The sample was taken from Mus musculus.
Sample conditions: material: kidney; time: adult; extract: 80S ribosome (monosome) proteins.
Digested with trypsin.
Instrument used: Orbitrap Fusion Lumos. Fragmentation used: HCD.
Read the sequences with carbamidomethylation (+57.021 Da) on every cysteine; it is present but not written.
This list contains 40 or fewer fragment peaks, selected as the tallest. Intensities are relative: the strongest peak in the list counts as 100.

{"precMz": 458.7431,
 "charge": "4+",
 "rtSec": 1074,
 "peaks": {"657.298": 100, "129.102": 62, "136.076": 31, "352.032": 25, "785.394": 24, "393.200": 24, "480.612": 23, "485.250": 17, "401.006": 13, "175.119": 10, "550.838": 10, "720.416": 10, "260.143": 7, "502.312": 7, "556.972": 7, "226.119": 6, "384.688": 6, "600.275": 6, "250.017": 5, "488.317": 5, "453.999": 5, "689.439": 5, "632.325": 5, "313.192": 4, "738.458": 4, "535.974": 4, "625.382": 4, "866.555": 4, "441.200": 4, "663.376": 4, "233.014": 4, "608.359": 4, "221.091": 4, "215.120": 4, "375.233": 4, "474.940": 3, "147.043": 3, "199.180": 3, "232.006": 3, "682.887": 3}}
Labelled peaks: 175.119 is y1 +R, 375.233 is y3 +VT, 488.317 is y4 +I, 625.382 is y5 +H, 313.192 is y5(2+), 738.458 is y6 +L, 866.555 is y7 +K, 502.312 is y8(2+) +H, 550.838 is y9(2+) +P, 720.416 is y12(2+) +PQN, 480.612 is y12(3+), 556.972 is y15(3+) +GGD, 221.091 is b2 +YG, 608.359 is y5-NH3, 663.376 is y11-NH3(2+), 136.076 is imm Y
Proposed peptide: YGGDPQNPHKLHIVTR
Certainty: confident, 99%
Lower-ranked matches: none
Mods: none; Mass error: -3.1 ppm; Explained intensity: 28%; From protein: Large ribosomal subunit protein uL30m (Mrpl30, Q9D7N6); Protein's organism: Mus musculus; Precursor neutral mass: 1830.943 Da; Stretches of unproven order: G3-D4, P5-N7, V14-T15
Looks chimeric with: MKGDYFR, 2+, precursor 458.72. Ions: 260.143 is b2, 485.250 is y3, 600.275 is y4, 657.298 is y5, 785.394 is y6